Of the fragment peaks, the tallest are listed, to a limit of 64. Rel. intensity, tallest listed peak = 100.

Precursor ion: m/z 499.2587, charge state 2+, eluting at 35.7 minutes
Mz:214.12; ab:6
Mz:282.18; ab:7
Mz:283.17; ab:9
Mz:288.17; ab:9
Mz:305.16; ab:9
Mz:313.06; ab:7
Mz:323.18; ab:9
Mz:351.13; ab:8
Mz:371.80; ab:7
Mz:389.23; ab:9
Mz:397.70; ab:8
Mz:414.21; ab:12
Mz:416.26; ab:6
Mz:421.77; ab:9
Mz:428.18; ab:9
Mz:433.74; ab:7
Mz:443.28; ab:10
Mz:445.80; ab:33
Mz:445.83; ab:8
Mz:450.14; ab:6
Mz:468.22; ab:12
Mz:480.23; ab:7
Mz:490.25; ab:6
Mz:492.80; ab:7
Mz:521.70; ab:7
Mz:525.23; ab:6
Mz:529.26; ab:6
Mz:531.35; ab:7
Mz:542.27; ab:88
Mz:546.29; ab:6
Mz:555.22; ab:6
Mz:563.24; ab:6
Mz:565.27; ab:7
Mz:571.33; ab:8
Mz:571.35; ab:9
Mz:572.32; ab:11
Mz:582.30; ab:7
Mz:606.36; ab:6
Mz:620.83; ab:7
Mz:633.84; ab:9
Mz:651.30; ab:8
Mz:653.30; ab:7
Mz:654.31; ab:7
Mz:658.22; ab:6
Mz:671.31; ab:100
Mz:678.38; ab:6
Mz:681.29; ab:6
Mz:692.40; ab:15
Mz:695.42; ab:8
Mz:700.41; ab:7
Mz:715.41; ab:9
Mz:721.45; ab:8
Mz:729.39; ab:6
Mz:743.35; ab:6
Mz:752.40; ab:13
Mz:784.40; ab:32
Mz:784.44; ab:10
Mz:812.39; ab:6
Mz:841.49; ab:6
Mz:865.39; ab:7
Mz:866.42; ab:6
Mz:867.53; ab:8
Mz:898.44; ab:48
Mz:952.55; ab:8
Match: VNLEGYFR (99%)
Modifications: none; Formula: C46H68N12O13; Monoisotopic mass: 996.5029 Da; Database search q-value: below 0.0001; Taxon: Caulobacter vibrioides
Peak annotations:
m/z 214.12: b2+
m/z 305.16: y2-NH3+
m/z 468.22: y3-NH3+
m/z 490.25: precursor-H2O++
m/z 542.27: y4+
m/z 653.30: y5-H2O+
m/z 671.31: y5+
m/z 784.40: y6+
m/z 898.44: y7+

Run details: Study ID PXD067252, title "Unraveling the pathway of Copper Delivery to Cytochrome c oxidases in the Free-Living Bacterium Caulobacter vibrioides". Material from Caulobacter vibrioides NA1000 was analysed. Sample conditions: strain: NA1000; material: whole cells. Protease used: trypsin. Instrument for these spectra: timsTOF Pro.